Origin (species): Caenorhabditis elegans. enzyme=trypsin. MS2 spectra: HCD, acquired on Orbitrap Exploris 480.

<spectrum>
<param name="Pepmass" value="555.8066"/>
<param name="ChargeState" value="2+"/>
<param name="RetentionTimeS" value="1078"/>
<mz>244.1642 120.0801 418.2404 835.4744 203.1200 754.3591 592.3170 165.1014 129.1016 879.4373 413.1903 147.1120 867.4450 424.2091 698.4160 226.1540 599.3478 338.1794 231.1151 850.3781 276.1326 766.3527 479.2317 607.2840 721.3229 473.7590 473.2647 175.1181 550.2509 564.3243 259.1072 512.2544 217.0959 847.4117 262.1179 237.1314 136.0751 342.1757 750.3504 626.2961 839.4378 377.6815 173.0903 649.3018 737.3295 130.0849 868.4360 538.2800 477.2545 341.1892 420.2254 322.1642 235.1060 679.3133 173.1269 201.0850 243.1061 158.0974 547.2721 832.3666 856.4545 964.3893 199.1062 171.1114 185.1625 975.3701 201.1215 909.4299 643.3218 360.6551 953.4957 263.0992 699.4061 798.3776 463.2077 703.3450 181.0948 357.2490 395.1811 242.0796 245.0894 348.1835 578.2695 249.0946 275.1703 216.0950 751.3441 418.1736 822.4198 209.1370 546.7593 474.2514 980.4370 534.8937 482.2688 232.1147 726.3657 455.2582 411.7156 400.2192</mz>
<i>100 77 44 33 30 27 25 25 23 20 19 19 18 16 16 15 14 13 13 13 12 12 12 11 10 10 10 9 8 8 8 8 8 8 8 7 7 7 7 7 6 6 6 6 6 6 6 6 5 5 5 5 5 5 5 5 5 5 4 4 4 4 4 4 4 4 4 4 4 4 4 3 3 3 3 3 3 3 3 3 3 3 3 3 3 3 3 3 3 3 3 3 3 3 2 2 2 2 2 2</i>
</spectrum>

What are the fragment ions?
| m/z | ion |
|---|---|
| 147.1120 | y1 |
| 244.1642 | y2 |
| 357.2490 | y3 |
| 599.3478 | y5 |
| 698.4160 | y6 |
| 835.4744 | y7 |
| 418.2404 | y7++ |
| 482.2688 | y8++ |
| 276.1326 | b2 |
| 413.1903 | b3 |
| 512.2544 | b4 |
| 626.2961 | b5 |
| 754.3591 | b6 |
| 377.6815 | b6++ |
| 867.4450 | b7 |
| 129.1016 | y1-H2O |
| 130.0849 | y1-NH3 |
| 226.1540 | y2-H2O |
| 473.7590 | y8-NH3++ |
| 259.1072 | b2-NH3 |
| 395.1811 | b3-H2O |
| 737.3295 | b6-NH3 |
| 726.3657 | a6 |
| 209.1370 | int. HV-CO |
| 237.1314 | int. HV |
| 243.1061 | int. NQ |
| 342.1757 | int. VNQ |
| 455.2582 | int. VNQI |
| 479.2317 | int. QHVN |
| 120.0801 | immonium F |

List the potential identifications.
* FQHVNQIPK (confident)

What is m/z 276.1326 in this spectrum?
Ion b2 is the peak at m/z 276.1326: the first 2 residues (FQ), charge 1+.

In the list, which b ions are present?
b2, b3, b4, b5, b6 and b7.